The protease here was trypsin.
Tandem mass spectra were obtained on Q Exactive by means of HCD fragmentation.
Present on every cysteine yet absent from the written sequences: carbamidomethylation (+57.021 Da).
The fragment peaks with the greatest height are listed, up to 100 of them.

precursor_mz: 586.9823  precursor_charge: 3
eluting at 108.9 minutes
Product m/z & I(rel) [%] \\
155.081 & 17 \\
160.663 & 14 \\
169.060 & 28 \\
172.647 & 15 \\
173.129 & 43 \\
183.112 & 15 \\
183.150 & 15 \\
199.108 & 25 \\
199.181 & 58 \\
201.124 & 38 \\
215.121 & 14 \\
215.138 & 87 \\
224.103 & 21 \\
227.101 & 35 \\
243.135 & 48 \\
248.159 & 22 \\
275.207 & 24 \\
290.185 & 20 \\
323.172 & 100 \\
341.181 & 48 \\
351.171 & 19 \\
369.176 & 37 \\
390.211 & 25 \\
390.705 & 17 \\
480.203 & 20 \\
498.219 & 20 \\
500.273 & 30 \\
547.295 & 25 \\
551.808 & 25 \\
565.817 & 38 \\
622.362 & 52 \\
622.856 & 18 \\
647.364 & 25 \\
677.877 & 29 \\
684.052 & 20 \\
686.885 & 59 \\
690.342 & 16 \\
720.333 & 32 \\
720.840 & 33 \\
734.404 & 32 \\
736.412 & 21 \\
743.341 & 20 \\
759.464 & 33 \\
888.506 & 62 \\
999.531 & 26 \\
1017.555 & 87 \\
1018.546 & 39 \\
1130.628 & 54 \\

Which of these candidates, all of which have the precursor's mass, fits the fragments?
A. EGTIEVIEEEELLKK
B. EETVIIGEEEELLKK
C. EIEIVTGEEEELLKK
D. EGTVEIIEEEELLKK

EGTVEIIEEEELLKK, option D.

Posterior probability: 99%
Ions assigned: b2-H2O 169.06, y2 275.21, b4-H2O 369.18, b5-H2O 498.22, y8-H2O++ 500.27, y9++ 565.82, y10++ 622.36, y11-H2O++ 677.88, y11++ 686.89, y12++ 736.41, y6 759.46, y7 888.51, y8-H2O 999.53, y8 1017.56, y9 1130.63